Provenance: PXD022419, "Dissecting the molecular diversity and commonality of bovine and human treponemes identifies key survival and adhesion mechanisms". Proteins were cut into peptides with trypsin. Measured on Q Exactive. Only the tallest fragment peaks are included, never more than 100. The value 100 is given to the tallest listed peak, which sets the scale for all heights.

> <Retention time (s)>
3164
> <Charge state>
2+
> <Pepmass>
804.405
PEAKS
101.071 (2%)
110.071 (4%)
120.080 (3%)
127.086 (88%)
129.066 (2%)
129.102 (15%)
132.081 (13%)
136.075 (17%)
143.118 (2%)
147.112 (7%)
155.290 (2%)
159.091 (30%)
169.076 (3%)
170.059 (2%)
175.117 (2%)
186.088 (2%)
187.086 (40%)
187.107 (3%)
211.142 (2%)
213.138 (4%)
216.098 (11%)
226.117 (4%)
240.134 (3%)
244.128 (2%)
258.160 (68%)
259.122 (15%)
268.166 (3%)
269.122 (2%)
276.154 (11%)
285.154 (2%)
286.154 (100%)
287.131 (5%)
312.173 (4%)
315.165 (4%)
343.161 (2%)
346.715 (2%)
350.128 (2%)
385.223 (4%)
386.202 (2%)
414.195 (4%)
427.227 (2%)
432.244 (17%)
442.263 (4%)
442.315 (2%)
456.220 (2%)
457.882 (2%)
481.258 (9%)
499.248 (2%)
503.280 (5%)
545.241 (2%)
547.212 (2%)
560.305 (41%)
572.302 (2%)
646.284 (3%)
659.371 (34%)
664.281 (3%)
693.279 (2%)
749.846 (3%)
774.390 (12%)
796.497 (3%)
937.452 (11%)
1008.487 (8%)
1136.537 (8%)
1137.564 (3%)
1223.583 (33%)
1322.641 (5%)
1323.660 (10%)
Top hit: VWVSGAAYDVGAGVEK (very strong)
Modified residues: none; Calculated monoisotopic mass: 1606.7991 Da; Share of listed intensity explained: 66%; Observed mass: 1606.795 Da
Fragment assignments: {"286.15": "b(2)", "258.16": "a(2)", "560.31": "y(6)", "659.37": "y(7)", "1223.58": "y(13)", "159.09": "immonium W", "432.24": "y(4)", "136.08": "immonium Y", "129.10": "y(1)-H2O", "259.12": "y(2)-NH3", "774.39": "y(8)", "276.15": "y(2)", "216.10": "internal SGA", "937.45": "y(9)", "1136.54": "y(12)", "1008.49": "y(10)", "147.11": "y(1)", "503.28": "y(5)", "1322.64": "y(14)", "287.13": "internal SGAA", "315.17": "internal VSGA", "226.12": "internal VSG-H2O", "385.22": "b(3)", "187.11": "internal VS", "244.13": "internal VSG", "129.07": "internal GA", "343.16": "internal DVGA", "285.15": "internal VGAG", "101.07": "internal GA-CO"}